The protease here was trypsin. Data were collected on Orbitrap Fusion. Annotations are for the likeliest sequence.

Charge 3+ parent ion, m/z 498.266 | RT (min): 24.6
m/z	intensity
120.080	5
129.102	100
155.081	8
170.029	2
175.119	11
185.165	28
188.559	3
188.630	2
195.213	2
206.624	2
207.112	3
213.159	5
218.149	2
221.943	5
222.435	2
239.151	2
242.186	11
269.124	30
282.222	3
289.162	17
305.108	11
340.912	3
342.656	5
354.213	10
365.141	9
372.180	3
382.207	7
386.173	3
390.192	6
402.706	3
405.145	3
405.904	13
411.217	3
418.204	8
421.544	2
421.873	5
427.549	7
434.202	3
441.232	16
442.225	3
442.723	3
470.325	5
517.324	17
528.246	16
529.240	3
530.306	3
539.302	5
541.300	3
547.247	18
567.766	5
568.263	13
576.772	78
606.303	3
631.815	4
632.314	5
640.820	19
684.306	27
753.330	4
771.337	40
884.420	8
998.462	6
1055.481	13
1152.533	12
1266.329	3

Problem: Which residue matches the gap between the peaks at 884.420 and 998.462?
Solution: The residue mass of asparagine (N) is 114.043, which matches the gap of 114.042.

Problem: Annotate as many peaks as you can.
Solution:
- 576.772: y10^2
- 771.337: y6
- 269.124: internal PGN
- 185.165: a2
- 684.306: y5
- 640.820: y11^2
- 547.247: y4
- 289.162: y2
- 528.246: y9^2
- 1055.481: y9
- 568.263: y10-17^2
- 1152.533: y10
- 242.186: internal LK
- 175.119: y1
- 418.204: y3
- 884.420: y7
- 155.081: internal PG
- 427.549: y11^3
- 382.207: internal PGNL
- 998.462: y8
- 632.314: y11-18^2 M+1
- 213.159: b2
- 342.656: y5^2
- 567.766: y10-18^2
- 631.815: y11-18^2
- 753.330: y6-18
- 606.303: internal PGNLSH
- 529.240: y4-18
- 386.173: y6^2
- 434.202: y7-17^2

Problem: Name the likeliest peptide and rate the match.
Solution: VLKPGNLSHEENR (confidence 0.99)